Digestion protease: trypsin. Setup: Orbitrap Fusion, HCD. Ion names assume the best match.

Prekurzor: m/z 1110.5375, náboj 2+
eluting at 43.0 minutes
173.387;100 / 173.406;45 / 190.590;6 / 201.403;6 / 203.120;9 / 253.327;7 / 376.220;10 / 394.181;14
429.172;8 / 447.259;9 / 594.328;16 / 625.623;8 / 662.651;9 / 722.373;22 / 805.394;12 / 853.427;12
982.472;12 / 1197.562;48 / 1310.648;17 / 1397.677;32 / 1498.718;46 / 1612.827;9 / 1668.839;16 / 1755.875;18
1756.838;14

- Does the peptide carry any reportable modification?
  No, nothing to report.

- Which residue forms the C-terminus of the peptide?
  Lysine [K].

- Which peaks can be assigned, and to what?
  203.120 is a2 | 376.220 is y4 | 394.181 is b3 | 447.259 is y5 | 594.328 is y6 | 805.394 is b8-H2O | 853.427 is y9 | 982.472 is y10 | 1197.562 is y12 | 1310.648 is y13 | 1397.677 is y14 | 1498.718 is b14 | 1668.839 is y17 | 1755.875 is y18

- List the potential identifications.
  MVYASGLTSLSQEMGAFASAAK (confidence 99%)